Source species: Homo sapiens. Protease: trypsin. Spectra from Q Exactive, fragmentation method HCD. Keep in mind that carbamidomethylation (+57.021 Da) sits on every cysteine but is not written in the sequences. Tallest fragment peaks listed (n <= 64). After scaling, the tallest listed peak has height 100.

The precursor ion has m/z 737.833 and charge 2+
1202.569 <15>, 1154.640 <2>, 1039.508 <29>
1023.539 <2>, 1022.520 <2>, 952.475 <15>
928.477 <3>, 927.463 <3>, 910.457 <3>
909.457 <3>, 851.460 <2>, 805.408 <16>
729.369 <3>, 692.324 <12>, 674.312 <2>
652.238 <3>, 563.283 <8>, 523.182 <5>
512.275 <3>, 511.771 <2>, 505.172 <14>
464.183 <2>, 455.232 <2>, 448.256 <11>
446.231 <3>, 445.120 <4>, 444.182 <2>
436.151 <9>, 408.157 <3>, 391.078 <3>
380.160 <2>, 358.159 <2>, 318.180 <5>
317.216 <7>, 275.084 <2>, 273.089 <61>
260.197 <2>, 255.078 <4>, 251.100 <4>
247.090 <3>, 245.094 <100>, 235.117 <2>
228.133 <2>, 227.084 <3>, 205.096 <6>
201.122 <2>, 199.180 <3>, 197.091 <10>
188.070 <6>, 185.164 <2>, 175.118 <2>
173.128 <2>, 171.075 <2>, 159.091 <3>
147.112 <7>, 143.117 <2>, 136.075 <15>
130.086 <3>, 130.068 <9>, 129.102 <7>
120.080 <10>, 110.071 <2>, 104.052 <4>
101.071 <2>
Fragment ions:
immonium M: 104.052
immonium F: 120.080
y1-H2O: 129.102
y1-NH3: 130.086
immonium Y: 136.075
y1: 147.112
a2: 245.094
int YS: 251.100
b2-H2O: 255.078
y2: 260.197
b2: 273.089
y3: 317.216
int LED: 358.159
a3: 408.157
b3: 436.151
y4: 448.256
b4-H2O: 505.172
b4: 523.182
y5: 563.283
b5-H2O: 652.238
y6-H2O: 674.312
y6: 692.324
y7: 805.408
y8: 952.475
y9: 1039.508
y10: 1202.569
Candidates, best first:
  [Delta:H(2)C(2)]-DMYSFLEDMGLK - high
Monoisotopic mass: 1473.6520 Da | Matched intensity: 77% | Species: Homo sapiens | Order not shown by the fragments: D1-M2